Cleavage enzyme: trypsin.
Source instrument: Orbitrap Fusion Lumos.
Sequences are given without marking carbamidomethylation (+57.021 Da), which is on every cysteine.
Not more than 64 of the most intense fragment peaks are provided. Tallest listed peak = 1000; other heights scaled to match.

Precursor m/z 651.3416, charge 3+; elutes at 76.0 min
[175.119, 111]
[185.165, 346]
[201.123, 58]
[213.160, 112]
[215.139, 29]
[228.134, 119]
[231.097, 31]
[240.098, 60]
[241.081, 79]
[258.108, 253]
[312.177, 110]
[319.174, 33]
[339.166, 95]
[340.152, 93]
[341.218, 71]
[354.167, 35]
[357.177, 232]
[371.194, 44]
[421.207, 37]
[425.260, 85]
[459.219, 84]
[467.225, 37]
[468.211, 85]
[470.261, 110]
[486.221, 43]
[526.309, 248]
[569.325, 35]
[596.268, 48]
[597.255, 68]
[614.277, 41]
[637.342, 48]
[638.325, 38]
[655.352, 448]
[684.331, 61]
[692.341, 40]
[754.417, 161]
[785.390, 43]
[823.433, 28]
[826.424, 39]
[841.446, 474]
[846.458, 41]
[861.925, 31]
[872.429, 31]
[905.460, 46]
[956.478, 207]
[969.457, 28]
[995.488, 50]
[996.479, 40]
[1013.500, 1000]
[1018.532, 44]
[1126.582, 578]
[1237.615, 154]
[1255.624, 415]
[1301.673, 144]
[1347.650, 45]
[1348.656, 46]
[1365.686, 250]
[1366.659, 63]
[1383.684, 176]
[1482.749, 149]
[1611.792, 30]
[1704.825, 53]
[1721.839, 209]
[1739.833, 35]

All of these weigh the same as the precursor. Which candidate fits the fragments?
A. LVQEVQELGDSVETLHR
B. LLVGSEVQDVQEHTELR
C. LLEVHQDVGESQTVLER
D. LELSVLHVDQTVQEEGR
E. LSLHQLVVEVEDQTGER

(A)

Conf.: 0.99
Fragment assignments: 175.12 = y1; 312.18 = y2; 425.26 = y3; 526.31 = y4; 655.35 = y5; 754.42 = y6; 841.45 = y7; 956.48 = y8; 1013.50 = y9; 1126.58 = y10; 1255.62 = y11; 1383.68 = y12; 692.34 = y12++; 1482.75 = y13; 1611.79 = y14; 1739.83 = y15; 213.16 = b2; 341.22 = b3; 470.26 = b4; 569.33 = b5; 826.42 = b7; 637.34 = y5-H2O; 638.33 = y5-NH3; 319.17 = y5-H2O++; 823.43 = y7-H2O; 995.49 = y9-H2O; 996.48 = y9-NH3; 1237.62 = y11-H2O; 1365.69 = y12-H2O; 1366.66 = y12-NH3; 1721.84 = y15-H2O; 861.93 = y15-NH3++; 185.17 = a2; 215.14 = internal TL; 228.13 = internal VQ; 231.10 = internal ET; 240.10 = internal QE-H2O; 258.11 = internal QE; 339.17 = internal VQE-H2O; 357.18 = internal VQE; 371.19 = internal QEL; 486.22 = internal EVQE